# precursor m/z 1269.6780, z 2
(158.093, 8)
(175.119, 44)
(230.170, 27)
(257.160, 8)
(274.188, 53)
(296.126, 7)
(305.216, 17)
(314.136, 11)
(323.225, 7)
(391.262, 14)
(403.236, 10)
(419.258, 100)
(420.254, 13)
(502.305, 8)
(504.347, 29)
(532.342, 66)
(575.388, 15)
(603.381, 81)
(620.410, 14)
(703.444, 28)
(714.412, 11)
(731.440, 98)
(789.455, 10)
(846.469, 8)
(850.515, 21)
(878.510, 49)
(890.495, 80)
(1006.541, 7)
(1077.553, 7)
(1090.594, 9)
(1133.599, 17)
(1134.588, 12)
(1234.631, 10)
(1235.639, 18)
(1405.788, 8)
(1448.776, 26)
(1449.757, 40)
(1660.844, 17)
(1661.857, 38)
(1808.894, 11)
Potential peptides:
1. (tmtpro)-NLAQFPDTITGADTSSLVEVR (firm)
Mods: a TMTpro tag on the N-terminus; Calculated monoisotopic mass: 2537.3298 Da; Precursor mass error: +4.6 ppm; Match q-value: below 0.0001; Protein: Ephrin type-A receptor 4 (Epha4, Q03137); Location: 210-230; Neutral mass: 2537.341 Da
Assignments: y1 (175.119), y2 (274.188), y3 (403.236), y4 (502.305), y7 (789.455), y8 (890.495), y11 (1133.599), y12 (1234.631), y14 (1448.776), y16 (1660.844), b1 (419.258), b2 (532.342), b3 (603.381), b4 (731.440), b5 (878.510), b7 (1090.594), b10 (1405.788), y1-NH3 (158.093), y2-NH3 (257.160), b4-NH3 (714.412), a1 (391.262), a2 (504.347), a3 (575.388), a4 (703.444), a5 (850.515), PDT-H2O internal (296.126), PDT internal (314.136), cleaved tag (305.216)

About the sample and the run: Biological source: Mus musculus. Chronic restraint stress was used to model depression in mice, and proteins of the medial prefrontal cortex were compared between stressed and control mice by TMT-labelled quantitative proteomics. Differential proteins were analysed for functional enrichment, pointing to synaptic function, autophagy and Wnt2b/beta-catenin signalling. Digested with trypsin. Data were collected on Orbitrap Fusion Lumos.